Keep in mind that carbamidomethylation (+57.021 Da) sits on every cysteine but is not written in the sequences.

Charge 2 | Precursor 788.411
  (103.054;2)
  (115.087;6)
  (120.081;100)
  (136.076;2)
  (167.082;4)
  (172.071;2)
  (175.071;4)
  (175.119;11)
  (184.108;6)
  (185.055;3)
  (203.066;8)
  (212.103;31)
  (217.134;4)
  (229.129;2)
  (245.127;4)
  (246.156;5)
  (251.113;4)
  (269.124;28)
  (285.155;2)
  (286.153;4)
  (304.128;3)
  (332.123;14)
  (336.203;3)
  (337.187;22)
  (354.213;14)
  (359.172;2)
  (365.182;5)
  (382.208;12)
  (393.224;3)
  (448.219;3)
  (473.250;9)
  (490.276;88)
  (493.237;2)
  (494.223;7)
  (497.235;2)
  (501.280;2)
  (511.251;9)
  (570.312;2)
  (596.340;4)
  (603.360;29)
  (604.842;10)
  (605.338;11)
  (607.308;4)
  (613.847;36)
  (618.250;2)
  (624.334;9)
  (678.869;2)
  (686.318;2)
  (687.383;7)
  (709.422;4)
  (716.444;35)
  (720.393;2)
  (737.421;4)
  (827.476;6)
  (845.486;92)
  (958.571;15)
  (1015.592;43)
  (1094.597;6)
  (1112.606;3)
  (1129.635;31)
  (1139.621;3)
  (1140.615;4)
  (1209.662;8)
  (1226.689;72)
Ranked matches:
- DSFPNGIELLPFAR - 99%
Modified residues: none; Calculated monoisotopic mass: 1574.8093 Da; Bond coverage: 12 of 13; Observed mass: 1574.807 Da; Residues the ladder does not order: D1-S2
Interpreted peaks:
- 120.081: imm(F)
- 172.071: NG internal
- 175.071: a2
- 175.119: y1
- 184.108: PN-CO internal
- 185.055: b2-H2O
- 203.066: b2
- 212.103: PN internal
- 217.134: FP-CO internal
- 229.129: y2-NH3
- 245.127: FP internal
- 246.156: y2
- 269.124: PNG internal
- 285.155: NGI internal
- 332.123: b3-H2O
- 359.172: FPN internal
- 382.208: PNGI internal
- 393.224: y3
- 473.250: y4-NH3
- 490.276: y4
- 511.251: PNGIE internal
- 603.360: y5
- 604.842: y11-H2O++
- 605.338: y11-NH3++
- 613.847: y11++
- 618.250: b6
- 624.334: PNGIEL internal
- 678.869: y12-NH3++
- 687.383: y12++
- 716.444: y6
- 827.476: y7-H2O
- 845.486: y7
- 958.571: y8
- 1015.592: y9
- 1112.606: y10-NH3
- 1129.635: y10
- 1209.662: y11-NH3
- 1226.689: y11

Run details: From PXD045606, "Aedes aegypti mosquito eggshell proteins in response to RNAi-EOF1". Sample: Aedes aegypti aegypti. Aedes aegypti females were injected with dsRNA against eggshell organizing factor 1 (EOF1) or a firefly luciferase control, then blood fed. Eggshells from mature follicles were isolated and their proteins compared by proteomics to find proteins changed by EOF1 knockdown. The sample: material: eggshell from mature ovarian follicles; extract: 6 M guanidine hydrochloride extraction, gel band; time: 4 days after blood meal. The digestion used trypsin. Instrument of acquisition: Q Exactive Plus.